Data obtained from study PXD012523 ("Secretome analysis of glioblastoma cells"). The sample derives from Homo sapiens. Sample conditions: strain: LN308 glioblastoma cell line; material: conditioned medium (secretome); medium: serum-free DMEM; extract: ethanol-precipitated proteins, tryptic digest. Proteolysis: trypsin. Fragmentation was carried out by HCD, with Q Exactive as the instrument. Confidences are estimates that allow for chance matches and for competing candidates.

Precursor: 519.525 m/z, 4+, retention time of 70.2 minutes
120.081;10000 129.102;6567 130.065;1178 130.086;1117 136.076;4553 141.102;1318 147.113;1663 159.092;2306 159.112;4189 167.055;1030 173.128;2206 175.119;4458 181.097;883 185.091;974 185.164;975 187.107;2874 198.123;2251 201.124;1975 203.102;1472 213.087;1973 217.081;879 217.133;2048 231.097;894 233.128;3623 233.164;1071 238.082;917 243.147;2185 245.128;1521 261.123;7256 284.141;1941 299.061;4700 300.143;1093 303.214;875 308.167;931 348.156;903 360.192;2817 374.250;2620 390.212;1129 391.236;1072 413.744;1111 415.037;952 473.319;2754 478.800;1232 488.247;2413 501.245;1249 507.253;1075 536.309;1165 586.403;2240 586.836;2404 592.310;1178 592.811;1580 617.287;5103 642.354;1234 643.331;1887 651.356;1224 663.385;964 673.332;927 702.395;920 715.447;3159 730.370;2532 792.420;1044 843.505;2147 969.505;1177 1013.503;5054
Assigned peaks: 175.12 is y1 +R | 303.21 is y2 +K | 374.25 is y3 +A | 473.32 is y4 +V | 586.40 is y5 +L | 715.45 is y6 +E | 843.51 is y7 +Q | 478.80 is y8^2+ +L | 536.31 is y9^2+ +D | 586.84 is y10^2+ +T | 651.36 is y11^2+ +E | 243.15 is b2 +[+57.0215]-GK | 390.21 is b3 +F | 673.33 is b6 +PDA | 413.74 is y7-17^2+ | 642.35 is y11-18^2+ | 488.25 is int(KFPD) | 120.08 is imm(F)
Suggested sequence: [+57.0215]-GKFPDATETDLQELVAKR [moderate]; GK[+57.0215]FPDATETDLQELVAKR [very low]